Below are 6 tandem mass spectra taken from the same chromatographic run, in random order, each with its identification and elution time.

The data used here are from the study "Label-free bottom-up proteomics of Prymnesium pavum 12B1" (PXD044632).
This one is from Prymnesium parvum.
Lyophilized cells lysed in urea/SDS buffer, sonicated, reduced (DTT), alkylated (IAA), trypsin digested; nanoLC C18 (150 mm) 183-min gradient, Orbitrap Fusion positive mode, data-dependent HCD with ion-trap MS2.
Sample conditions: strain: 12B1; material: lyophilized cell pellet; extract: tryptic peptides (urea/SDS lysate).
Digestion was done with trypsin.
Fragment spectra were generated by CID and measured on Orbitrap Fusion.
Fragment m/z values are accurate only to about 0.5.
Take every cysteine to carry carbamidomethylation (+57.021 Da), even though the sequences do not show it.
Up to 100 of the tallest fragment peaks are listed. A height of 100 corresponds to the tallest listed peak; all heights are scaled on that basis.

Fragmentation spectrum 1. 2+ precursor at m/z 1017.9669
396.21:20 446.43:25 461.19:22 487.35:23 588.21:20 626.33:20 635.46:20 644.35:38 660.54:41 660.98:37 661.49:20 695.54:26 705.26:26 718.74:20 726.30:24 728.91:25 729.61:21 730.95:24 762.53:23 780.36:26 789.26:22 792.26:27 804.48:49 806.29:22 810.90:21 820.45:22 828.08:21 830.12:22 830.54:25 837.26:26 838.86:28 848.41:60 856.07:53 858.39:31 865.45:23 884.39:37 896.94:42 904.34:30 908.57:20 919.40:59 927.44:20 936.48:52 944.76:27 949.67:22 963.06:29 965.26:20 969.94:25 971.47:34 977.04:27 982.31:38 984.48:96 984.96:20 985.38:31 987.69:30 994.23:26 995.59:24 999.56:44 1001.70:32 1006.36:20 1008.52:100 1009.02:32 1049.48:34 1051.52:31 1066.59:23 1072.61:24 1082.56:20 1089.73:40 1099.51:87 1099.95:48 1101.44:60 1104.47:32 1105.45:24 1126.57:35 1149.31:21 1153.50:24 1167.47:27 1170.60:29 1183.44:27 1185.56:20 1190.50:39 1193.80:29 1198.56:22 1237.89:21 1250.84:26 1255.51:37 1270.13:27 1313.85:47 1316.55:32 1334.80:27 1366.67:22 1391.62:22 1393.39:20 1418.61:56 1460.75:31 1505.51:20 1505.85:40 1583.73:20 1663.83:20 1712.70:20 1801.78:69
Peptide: EIEGTSYEDYTSVDIVSK
Match probability: 0.99
Annotated peaks: 446.43: y4, 660.54: y6, 780.36: b7, 848.41: y8, 896.94: y16 2+, 1006.36: b9-H2O, 1009.02: p-H2O 2+, 1126.57: y10, 1255.51: y11, 1418.61: y12, 1505.85: y13, 1663.83: y15, 1801.78: b16
Elution time: 104.9 minutes

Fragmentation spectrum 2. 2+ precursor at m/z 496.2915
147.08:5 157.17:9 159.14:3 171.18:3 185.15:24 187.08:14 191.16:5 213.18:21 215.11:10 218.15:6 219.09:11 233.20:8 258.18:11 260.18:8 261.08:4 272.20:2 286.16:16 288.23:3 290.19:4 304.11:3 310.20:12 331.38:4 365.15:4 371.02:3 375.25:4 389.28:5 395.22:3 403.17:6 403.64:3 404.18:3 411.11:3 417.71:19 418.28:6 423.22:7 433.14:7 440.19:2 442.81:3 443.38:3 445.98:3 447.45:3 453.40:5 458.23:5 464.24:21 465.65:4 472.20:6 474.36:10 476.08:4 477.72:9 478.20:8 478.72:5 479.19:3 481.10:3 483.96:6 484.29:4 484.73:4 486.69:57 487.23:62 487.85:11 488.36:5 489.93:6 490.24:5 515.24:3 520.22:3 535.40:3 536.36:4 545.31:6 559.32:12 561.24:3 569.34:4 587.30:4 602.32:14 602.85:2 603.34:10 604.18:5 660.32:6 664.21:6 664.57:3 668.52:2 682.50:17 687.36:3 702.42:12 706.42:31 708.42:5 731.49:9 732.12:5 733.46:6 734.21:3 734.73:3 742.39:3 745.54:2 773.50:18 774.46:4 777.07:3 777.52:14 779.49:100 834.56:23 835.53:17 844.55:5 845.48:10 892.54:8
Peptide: VLDQLLYK
Match probability: 0.99
Annotated peaks: 147.08: y1, 185.15: a2, 213.18: b2, 310.20: y2 or b3-H2O, 423.22: y3, 487.23: p-H2O 2+, 536.36: y4, 569.34: b5, 682.50: b6, 779.49: y6, 845.48: b7, 892.54: y7
Elution time: 73.7 minutes

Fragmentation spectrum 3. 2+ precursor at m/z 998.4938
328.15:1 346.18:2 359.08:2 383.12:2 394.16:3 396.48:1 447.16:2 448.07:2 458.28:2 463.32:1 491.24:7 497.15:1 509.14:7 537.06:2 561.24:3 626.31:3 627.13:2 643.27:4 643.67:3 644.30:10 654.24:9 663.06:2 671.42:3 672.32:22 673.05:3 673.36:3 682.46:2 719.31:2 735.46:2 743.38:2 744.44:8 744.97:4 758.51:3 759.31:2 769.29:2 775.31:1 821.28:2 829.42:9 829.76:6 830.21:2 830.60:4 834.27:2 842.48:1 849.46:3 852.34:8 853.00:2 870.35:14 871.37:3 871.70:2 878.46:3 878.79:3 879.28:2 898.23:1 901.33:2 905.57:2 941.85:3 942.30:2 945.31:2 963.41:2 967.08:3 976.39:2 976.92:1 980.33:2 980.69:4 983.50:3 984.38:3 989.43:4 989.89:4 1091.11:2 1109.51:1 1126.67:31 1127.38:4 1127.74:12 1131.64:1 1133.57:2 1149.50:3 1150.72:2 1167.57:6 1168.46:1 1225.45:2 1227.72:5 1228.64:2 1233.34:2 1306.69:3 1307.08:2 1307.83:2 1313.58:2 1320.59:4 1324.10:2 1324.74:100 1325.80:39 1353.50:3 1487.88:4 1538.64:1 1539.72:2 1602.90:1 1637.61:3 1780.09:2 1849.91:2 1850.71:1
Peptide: YETDYPTPSIADGQVLVK
Match probability: 0.99
Annotated peaks: 394.16: b3, 458.28: y4, 491.24: b4-H2O, 509.14: b4, 626.31: y6-NH3, 644.30: a5, 654.24: b5-H2O, 663.06: y13 2+, 672.32: b5, 744.44: y14 2+, 758.51: y7, 829.42: y8, 852.34: b7-H2O, 870.35: b7, 871.37: b7 isotope, 1126.67: y11, 1149.50: b10-H2O, 1167.57: b10, 1168.46: b10 isotope, 1227.72: y12, 1228.64: y12 isotope, 1306.69: y13-H2O, 1324.74: y13, 1325.80: y13 isotope, 1353.50: b12, 1487.88: y14, 1538.64: b14, 1539.72: b14 isotope, 1637.61: b15, 1849.91: b17
Elution time: 88.5 minutes

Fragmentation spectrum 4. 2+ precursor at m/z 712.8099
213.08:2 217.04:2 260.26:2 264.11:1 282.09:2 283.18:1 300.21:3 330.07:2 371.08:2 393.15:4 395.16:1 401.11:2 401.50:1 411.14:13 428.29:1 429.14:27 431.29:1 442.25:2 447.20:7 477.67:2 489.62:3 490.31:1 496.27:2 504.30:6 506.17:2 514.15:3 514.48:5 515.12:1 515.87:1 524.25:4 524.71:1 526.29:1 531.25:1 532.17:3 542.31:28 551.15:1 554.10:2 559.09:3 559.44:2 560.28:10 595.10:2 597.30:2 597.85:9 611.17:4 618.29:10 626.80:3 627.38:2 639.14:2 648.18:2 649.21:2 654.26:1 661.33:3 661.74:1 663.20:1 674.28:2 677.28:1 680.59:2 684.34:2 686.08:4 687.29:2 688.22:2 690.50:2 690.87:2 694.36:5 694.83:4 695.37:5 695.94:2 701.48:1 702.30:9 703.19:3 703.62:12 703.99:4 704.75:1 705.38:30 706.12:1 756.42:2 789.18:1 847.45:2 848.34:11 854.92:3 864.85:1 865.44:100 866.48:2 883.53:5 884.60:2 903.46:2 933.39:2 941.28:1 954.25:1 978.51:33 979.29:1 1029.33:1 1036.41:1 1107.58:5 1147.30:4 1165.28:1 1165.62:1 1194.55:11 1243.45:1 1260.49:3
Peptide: ETSEICSNDELK
Match probability: 0.99
Annotated peaks: 213.08: b2-H2O, 260.26: y2, 300.21: b3-H2O, 429.14: b4-H2O, 447.20: b4, 504.30: y4, 542.31: b5-H2O, 560.28: b5, 597.85: y10 2+, 618.29: y5, 702.30: b6-H2O, 703.19: b6-H2O isotope, 703.62: p-H2O 2+, 705.38: y6, 848.34: y7-NH3, 865.44: y7, 866.48: y7 isotope, 978.51: y8, 1107.58: y9, 1194.55: y10, 1260.49: b11-H2O
Elution time: 40.4 minutes

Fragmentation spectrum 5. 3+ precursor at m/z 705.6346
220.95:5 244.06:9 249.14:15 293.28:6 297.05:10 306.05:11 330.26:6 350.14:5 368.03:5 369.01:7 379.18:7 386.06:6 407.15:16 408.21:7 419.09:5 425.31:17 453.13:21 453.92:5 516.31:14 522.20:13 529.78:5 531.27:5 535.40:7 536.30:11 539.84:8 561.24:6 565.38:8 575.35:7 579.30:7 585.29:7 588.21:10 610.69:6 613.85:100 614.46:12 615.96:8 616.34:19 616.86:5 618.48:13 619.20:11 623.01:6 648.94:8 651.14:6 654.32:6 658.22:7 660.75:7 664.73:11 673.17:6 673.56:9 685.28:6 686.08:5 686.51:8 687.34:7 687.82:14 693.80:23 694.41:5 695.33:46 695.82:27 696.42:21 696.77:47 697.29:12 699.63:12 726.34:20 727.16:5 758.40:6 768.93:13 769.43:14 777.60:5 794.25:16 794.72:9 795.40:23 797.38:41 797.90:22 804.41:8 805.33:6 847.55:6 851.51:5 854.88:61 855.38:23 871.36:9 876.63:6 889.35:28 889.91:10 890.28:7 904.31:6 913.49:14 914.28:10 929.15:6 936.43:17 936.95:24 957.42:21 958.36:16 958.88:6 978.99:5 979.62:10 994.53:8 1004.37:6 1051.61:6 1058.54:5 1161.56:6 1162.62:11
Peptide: GGEYDGFYPAPGEGHFVCR
Match probability: 0.99
Annotated peaks: 244.06: b3, 407.15: b4, 522.20: b5, 561.24: b6-H2O, 565.38: y10 2+, 579.30: b6, 613.85: y11 2+, 695.33: y12 2+, 726.34: b7, 727.16: b7 isotope, 758.40: y6-NH3, 768.93: y13 2+, 797.38: y14 2+, 854.88: y15 2+, 871.36: b8-H2O, 889.35: b8, 904.31: y7, 936.43: y16 2+, 1058.54: y9
Elution time: 79.3 minutes

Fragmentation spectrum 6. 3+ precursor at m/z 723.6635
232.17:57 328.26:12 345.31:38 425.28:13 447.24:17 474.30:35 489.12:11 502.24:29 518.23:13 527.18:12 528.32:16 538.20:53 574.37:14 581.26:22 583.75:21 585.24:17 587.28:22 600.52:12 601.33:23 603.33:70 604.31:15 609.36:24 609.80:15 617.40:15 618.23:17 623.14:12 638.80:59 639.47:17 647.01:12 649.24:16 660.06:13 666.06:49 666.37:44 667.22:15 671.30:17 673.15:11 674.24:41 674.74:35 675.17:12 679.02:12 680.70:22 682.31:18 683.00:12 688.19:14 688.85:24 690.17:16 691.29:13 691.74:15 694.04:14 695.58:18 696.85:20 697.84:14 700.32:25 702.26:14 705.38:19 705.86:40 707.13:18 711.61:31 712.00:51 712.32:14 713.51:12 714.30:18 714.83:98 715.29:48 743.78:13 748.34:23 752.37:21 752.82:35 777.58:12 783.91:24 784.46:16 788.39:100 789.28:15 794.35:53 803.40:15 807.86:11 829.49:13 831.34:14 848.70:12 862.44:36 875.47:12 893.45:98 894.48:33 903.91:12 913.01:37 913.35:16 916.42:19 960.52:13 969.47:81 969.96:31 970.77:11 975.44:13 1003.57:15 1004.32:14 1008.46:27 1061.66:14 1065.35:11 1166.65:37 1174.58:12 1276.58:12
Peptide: YNM(ox)LQQVDGTSQNAEEIGR
Match probability: 0.99
Annotated peaks: 232.17: y2, 328.26: y3-NH3, 345.31: y3, 474.30: y4, 502.24: y9 2+, 538.20: b4, 581.26: y11 2+, 583.75: b10 2+, 603.33: y5, 604.31: y5 isotope, 638.80: y12 2+, 666.37: b5, 667.22: b5 isotope, 674.24: y6, 748.34: b13 2+, 752.82: y14 2+, 783.91: b14 2+, 788.39: y7, 789.28: y7 isotope, 794.35: b6, 875.47: b7-H2O, 893.45: b7, 894.48: b7 isotope, 913.01: b16 2+, 916.42: y8, 969.47: b17 2+, 1003.57: y9 or y18 2+, 1008.46: b8, 1166.65: b10, 1276.58: y12
Elution time: 65.0 minutes